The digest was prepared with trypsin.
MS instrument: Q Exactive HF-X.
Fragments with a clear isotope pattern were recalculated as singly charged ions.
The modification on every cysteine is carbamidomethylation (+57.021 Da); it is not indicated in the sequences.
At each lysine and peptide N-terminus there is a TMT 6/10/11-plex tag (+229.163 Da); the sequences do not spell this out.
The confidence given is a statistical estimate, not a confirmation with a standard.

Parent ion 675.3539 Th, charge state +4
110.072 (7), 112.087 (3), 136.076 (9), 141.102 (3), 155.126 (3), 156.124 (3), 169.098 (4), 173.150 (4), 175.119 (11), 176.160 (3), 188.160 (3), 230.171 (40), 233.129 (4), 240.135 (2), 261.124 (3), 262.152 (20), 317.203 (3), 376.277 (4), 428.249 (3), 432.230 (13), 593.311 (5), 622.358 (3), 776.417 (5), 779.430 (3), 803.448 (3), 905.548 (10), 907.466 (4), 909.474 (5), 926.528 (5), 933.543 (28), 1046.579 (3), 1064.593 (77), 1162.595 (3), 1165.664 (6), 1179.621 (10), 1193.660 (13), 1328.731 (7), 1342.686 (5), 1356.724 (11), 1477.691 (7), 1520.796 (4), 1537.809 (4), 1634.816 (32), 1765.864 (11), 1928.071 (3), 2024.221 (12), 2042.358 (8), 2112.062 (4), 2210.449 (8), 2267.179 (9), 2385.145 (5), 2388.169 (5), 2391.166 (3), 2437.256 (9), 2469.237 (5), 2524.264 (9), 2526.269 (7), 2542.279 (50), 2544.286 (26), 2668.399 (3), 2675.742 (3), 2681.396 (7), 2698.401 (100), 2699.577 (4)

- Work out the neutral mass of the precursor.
  2697.386 Da, which is the difference m/z − 1.00728 multiplied by 4.

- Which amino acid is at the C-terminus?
  Arginine, i.e. R.

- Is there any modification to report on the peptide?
  Yes. Modification entry: deamidation on N10.

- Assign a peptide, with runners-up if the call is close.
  {"SDSGKPYYYN[Deamidated]SQTKESR": "secure, 99%"}

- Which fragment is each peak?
  Imm-R-17 (112.087) | Imm-Y (136.076) | y1 (175.119) | tag ion (230.171) | internal PY-28 (233.129) | internal PY (261.124) | y2 (262.152) | b1 (317.203) | b2 (432.230) | a5 (905.548) | b5 (933.543) | y7-18 (1046.579) | y7 (1064.593) | y8-17 (1162.595) | a7 (1165.664) | y8 (1179.621) | b7 (1193.660) | a8 (1328.731) | y9 (1342.686) | b8 (1356.724) | b10 (1634.816) | y12 (1765.864) | y15 (2267.179) | b15 (2437.256) | p (2698.401)